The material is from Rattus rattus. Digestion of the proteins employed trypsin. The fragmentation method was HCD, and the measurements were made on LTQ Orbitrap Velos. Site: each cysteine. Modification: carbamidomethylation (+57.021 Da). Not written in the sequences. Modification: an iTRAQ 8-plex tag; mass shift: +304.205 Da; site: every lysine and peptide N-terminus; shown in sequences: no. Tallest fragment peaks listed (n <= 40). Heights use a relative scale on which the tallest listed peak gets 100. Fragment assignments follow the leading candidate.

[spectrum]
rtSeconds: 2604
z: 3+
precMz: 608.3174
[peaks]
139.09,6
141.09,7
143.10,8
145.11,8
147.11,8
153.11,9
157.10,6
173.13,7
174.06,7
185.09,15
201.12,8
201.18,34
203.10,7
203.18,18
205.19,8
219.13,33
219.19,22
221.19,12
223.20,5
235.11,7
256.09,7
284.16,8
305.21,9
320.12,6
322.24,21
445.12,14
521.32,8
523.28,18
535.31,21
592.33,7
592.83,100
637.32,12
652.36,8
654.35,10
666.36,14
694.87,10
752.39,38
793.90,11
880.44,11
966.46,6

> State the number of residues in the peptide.
A total of 10 residues.

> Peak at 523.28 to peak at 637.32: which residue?
Spacing 114.04 -> asparagine (N), residue mass 114.04.

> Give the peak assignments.
219.13 -> y2 +TV; 523.28 -> b1 +W[Dioxidation]; 637.32 -> b2 +N; 535.31 -> b3++ +K; 592.83 -> b4++ +D; 666.36 -> b5++ +F; 694.87 -> b6++ +G; 752.39 -> b7++ +D; 201.12 -> y2-H2O; 793.90 -> b8-H2O++; 185.09 -> internal TT-H2O; 203.10 -> internal TT; 320.12 -> internal DFG; 305.21 -> cleaved tag

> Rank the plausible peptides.
W[Dioxidation]NKDFGDTTV
Assignment confidence: 90%

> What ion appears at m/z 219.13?
The signal at m/z 219.13 corresponds to y2, namely the last 2 residues (TV), charge 1+.

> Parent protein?
Spastin (Spast, B2RYN7, Rattus norvegicus), residues 572 to 581.

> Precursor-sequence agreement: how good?
Taking 608.3192 as the calculated m/z, the error equals -3.0 ppm.

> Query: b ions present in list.
b1, b2, b3, b4, b5, b6 and b7.